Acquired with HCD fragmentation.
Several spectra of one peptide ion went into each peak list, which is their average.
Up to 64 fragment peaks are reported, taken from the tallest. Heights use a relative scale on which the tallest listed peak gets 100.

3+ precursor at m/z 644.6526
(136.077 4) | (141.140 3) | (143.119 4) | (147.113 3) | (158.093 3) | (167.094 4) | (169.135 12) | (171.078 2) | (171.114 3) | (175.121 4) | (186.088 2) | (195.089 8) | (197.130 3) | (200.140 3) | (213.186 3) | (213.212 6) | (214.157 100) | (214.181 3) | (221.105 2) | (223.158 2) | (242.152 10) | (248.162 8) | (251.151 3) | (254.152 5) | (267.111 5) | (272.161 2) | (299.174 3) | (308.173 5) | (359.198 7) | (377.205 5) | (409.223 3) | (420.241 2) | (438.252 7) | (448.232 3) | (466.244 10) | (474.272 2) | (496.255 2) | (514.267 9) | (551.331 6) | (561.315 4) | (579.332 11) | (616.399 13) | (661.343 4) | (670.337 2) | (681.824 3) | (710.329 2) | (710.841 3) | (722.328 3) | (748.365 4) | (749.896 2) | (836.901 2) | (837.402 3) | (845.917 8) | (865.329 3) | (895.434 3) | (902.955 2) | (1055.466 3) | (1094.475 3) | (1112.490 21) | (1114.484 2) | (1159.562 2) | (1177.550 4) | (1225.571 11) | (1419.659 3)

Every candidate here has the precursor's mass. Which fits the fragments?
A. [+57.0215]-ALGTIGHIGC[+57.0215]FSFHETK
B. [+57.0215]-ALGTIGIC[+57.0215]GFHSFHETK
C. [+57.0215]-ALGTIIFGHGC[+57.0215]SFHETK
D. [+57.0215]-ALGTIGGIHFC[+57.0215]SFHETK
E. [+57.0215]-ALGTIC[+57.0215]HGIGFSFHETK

[+57.0215]-ALGTIGHIGC[+57.0215]FSFHETK (A). Matches among the b and y ions: 16 for A, 12 for B, 11 for C, 13 for D and 13 for E.

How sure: very strong, 99%
Peak assignments:
  214.157 a2
  1112.490 y9
  1225.571 y10
  242.152 b2
  514.267 y4
  248.162 y2
  195.089 int(GH)
  845.917 y15^2
  359.198 y3-H2O
  308.173 int(IGH)
  267.111 int(HE)
  254.152 int(LGT-H2O)
  377.205 y3
  748.365 y6
  143.119 int(LG-CO)
  167.094 int(GH-CO)
  661.343 y5
  147.113 y1
  895.434 y7
  837.402 y15-NH3^2
  299.174 b3
  171.114 int(LG)
  251.151 int(HI)
  1419.659 y12
  1055.466 y8
  1094.475 y9-H2O
  681.824 y11^2
  409.223 int(TIGH)
  710.841 y12^2 13C
  223.158 int(HI-CO)
  272.161 int(LGT)
  836.901 y15-H2O^2
  710.329 y12^2
  496.255 y4-H2O